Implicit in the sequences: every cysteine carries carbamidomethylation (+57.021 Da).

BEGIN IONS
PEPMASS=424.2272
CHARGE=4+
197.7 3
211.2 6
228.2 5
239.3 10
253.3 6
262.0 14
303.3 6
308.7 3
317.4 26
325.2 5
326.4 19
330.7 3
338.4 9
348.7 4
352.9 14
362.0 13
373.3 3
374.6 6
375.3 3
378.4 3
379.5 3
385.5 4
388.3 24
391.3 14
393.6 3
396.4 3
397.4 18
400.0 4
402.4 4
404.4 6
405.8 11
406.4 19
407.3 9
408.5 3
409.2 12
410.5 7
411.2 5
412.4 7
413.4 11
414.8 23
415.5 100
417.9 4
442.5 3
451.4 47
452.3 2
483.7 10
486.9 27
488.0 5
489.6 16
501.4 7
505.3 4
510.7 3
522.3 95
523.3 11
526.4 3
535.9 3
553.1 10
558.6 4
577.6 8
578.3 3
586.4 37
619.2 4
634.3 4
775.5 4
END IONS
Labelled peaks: 228.2 [b2+], 325.2 [b3+], 326.4 [b6++], 338.4 [y6++], 362.0 [b7++], 373.3 [y3+], 388.3 [b8-H2O++], 391.3 [y11+++], 397.4 [b8++], 451.4 [y8++], 486.9 [y9++], 505.3 [b5-H2O+], 522.3 [y10++], 586.4 [y11++]
Possible sequences:
* ARPPTQAAPESSKPEK, probability 99%
Modified residues: none | Error: +0.1 ppm | Intensity explained: 42% | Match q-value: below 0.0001 | Neutral mass: 1692.880 Da | Order not shown by the fragments: A1-R2, P4-T5, P9-E10, S11-K13, P14-K16

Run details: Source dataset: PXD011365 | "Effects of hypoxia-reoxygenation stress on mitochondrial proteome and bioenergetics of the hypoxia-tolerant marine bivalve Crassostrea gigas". Taxonomy: Magallana gigas. Sample conditions: material: gill mitochondria; extract: phosphoprotein-enriched mitochondrial proteins. Digestion was done with trypsin. Expect fragment mass errors of up to 0.5 m/z.